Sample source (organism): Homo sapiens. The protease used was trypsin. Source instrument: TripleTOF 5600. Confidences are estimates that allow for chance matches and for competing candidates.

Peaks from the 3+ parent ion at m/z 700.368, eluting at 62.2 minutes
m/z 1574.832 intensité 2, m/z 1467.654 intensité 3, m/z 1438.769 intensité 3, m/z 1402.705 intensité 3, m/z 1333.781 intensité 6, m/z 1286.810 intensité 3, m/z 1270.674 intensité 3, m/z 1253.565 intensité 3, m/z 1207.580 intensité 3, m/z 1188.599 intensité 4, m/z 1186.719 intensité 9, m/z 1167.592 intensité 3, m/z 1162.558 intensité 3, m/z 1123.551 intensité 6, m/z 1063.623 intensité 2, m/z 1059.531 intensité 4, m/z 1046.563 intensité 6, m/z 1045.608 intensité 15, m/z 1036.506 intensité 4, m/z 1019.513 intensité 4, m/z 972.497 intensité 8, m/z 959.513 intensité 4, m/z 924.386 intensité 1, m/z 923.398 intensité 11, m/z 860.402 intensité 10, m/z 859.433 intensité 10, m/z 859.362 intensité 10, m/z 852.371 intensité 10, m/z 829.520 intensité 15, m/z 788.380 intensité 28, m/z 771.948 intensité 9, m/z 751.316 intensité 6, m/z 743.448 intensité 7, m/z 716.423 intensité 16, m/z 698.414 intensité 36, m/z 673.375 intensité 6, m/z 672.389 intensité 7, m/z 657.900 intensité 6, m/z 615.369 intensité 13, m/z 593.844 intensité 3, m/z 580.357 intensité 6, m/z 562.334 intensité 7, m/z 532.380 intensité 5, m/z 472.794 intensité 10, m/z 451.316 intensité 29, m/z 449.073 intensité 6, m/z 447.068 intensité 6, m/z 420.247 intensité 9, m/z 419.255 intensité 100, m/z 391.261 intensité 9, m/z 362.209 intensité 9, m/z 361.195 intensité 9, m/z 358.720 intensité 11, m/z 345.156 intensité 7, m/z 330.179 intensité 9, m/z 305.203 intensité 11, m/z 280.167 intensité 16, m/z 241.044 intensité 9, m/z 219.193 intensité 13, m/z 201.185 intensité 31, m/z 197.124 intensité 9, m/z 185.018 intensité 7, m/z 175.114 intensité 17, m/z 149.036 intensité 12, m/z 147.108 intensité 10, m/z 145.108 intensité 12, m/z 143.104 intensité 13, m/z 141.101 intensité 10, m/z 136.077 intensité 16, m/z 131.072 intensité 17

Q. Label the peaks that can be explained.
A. y2 361.195 | int TIF 362.209 | a1 391.261 | b1 419.255 | b3 615.369 | b4-18 698.414 | b4 716.423 | y5 751.316 | b5 829.520 | y6 852.371 | y7 923.398 | y8 1036.506 | b7-18 1045.608 | b7-17 1046.563 | b7 1063.623 | y10-17 1253.565 | b12-17 1574.832

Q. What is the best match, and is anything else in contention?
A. (itraq8)-NPVTIFSLATNEM(ox)WR
Reliability: firm